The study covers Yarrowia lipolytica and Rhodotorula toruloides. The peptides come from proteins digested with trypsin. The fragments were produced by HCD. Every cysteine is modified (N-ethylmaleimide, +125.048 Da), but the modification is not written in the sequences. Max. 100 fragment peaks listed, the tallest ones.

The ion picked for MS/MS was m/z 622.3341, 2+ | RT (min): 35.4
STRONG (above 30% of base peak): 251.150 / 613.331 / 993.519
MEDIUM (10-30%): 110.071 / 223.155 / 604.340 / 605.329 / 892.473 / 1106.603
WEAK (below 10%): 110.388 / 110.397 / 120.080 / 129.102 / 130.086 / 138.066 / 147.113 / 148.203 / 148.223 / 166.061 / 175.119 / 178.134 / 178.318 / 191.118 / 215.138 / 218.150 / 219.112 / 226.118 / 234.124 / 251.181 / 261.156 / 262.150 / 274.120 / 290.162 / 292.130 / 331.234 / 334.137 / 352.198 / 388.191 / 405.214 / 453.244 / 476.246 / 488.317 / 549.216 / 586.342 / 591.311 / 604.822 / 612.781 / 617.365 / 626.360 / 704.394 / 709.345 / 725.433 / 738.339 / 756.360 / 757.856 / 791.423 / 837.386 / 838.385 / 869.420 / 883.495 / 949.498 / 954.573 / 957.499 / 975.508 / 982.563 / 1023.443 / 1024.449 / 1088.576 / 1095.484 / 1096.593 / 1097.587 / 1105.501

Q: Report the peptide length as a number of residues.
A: Peptide length = 11 residues.

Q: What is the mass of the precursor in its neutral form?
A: Subtract 1.00728 from the m/z and multiply the result by 2: 1242.654 Da.

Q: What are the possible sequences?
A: HLTTSSELLSR (prob. 99%)

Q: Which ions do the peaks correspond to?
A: {"110.071": "immonium H", "175.119": "y1", "215.138": "internal LT", "223.155": "a2", "251.150": "b2", "262.150": "y2", "352.198": "b3", "453.244": "b4", "488.317": "y4", "613.331": "precursor-H2O²⁺", "617.365": "y5", "704.394": "y6", "738.339": "b7-H2O", "756.360": "b7", "791.423": "y7", "892.473": "y8", "975.508": "y9-H2O", "993.519": "y9", "1106.603": "y10"}